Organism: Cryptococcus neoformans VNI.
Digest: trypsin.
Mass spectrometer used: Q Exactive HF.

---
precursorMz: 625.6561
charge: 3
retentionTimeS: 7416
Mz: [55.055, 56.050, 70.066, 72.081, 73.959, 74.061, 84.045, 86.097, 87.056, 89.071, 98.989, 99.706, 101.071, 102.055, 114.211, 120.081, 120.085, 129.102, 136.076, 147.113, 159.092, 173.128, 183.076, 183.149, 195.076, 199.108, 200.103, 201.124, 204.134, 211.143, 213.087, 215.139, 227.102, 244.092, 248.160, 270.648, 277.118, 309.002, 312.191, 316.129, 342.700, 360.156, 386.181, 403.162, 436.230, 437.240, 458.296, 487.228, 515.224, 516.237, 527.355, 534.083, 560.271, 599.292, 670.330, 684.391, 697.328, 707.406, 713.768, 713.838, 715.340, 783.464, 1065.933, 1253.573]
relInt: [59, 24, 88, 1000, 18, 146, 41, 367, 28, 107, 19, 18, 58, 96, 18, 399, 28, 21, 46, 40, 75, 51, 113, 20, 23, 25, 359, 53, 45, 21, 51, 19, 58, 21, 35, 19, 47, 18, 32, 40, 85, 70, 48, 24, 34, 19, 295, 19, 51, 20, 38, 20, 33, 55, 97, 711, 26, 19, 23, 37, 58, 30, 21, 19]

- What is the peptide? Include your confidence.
  AQWESLFETVPEPLTK
Est. probability: 0.99

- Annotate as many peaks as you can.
  147.113: y(1), 74.061: y(1)++, 248.160: y(2), 458.296: y(4), 684.391: y(6), 342.700: y(6)++, 783.464: y(7), 200.103: b(2), 386.181: b(3), 515.224: b(4), 715.340: b(6), 129.102: y(1)-H2O, 183.076: b(2)-NH3, 697.328: b(6)-H2O, 487.228: a(4), 173.128: int. SL-CO, 183.149: int. PL-CO, 199.108: int. PE-CO, 201.124: int. SL, 211.143: int. PL, 215.139: int. LT, 227.102: int. PE, 277.118: int. FE, 312.191: int. PLT, 316.129: int. WE, 403.162: int. WES, 437.240: int. PEPL, 70.066: imm P, 72.081: imm V, 84.045: imm E-H2O, 86.097: imm L/I, 101.071: imm Q, 102.055: imm E, 120.081: imm F, 159.092: imm W

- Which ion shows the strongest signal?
  The peak at m/z 72.081 is the ion imm V, which here means the immonium ion of valine.

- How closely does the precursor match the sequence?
  Compared with the calculated m/z (625.6560), the error amounts to +0.2 ppm.

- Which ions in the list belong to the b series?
  b2, b3, b4 and b6.